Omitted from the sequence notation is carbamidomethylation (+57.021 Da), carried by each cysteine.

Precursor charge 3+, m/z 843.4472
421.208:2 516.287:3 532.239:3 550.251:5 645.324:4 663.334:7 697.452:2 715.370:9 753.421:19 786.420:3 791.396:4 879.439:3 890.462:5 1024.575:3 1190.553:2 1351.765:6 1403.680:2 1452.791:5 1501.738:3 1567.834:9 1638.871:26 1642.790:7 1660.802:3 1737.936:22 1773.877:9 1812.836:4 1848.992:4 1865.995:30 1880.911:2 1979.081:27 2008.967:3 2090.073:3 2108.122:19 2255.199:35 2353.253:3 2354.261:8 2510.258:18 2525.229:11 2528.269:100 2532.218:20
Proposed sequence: SSVFELQVADTPDGEKQPQLIVK
Confidence: very strong
Elemental formula: C112H182N28O38; Share of listed intensity explained: 47%; Cleavages seen: 9 of 22; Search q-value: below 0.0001; Protein: Protocadherin 7 (Pcdh7, A0A0A6YY83); Organism: Mus musculus
Fragment matches: 421.21 -> b_4, 532.24 -> b_5-H2O, 550.25 -> b_5, 645.32 -> b_6-H2O, 663.33 -> b_6, 791.40 -> b_7, 890.46 -> b_8, 1351.77 -> y_12, 1567.83 -> y_14, 1638.87 -> y_15, 1737.94 -> y_16, 1866.00 -> y_17, 1979.08 -> y_18, 2108.12 -> y_19, 2255.20 -> y_20, 2354.26 -> y_21

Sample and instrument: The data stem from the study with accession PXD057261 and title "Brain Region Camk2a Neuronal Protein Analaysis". The sample is from Mus musculus. Proteins were proteolysed with trypsin. The instrument used was timsTOF Pro.